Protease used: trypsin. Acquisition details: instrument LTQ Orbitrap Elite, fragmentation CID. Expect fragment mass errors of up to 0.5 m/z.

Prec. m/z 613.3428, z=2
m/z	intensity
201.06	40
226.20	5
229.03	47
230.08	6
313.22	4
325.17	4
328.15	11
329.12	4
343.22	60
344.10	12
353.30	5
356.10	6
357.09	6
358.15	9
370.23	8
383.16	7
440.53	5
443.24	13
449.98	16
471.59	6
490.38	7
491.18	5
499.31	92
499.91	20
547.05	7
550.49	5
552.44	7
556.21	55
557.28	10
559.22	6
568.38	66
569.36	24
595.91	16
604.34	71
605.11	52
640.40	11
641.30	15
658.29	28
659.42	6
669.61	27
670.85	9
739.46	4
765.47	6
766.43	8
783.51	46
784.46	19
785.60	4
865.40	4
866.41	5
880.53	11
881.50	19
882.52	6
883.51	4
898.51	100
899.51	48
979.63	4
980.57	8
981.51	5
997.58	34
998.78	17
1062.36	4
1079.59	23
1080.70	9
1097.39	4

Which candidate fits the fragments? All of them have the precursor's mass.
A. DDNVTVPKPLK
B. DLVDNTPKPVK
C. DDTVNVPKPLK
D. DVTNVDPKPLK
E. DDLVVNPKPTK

Candidate B. b and y ions with a match: 4 for A, 19 for B, 3 for C, 3 for D and 7 for E.

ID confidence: 0.99
What each peak is:
898.51,y8
499.31,y9^2
604.34,precursor-18^2
568.38,y5
343.22,y3
556.21,y10^2
899.51,y8 isotope
229.03,b2
783.51,y7
201.06,a2
997.58,y9
658.29,b6
669.61,y6
569.36,y5 isotope
1079.59,b10
784.46,y7 isotope
881.50,y8-17
449.98,y8^2
641.30,b6-17
443.24,b4
328.15,b3
640.40,b6-18
880.53,y8-18
557.28,b5
1080.70,b10 isotope
980.57,b9 or y9-17
766.43,y7-17
882.52,y8-17 isotope
659.42,b6 isotope
765.47,y7-18
866.41,b8-17
865.40,b8-18
883.51,b8
325.17,y3-18
979.63,y9-18